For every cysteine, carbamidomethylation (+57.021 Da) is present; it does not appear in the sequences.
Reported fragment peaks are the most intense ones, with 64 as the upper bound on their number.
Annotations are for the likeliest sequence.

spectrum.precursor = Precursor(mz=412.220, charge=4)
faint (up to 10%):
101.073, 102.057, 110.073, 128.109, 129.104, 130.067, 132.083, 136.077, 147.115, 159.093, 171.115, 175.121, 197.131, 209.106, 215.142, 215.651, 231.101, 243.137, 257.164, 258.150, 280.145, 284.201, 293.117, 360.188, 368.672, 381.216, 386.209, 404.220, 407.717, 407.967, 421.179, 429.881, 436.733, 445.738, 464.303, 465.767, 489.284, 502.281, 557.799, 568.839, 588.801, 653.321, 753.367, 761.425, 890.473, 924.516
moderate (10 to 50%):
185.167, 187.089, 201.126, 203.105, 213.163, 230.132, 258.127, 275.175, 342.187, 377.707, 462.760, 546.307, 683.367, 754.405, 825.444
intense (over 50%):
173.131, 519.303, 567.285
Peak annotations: 175.12 (y1 +R), 215.65 (y3^2 +VR), 465.77 (y7^2), 588.80 (y9^2 +DM), 653.32 (y10^2 +E), 567.29 (b5-H2O), 101.07 (a1), 407.72 (precursor-H2O^4), 407.97 (precursor-NH3^4), 102.06 (immonium E)
Possible sequences: {"QIVEDMEKNEVRR": "90%"}
Modified residues: none; Calculated mass: 1644.8254 Da; Share of listed intensity explained: 13%; Cleavages seen: 5 of 12; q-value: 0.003; Protein: Polyribonucleotide nucleotidyltransferase (pnp, A0AAW9JXG9)

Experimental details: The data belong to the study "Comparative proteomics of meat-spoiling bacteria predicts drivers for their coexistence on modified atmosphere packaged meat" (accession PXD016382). Recorded for this sample: material: bacterial cells; medium: meat simulation medium; time: exponential growth phase. Proteins were subjected to digestion with trypsin. The instrument was Q Exactive HF-X, and the fragmentation method was HCD.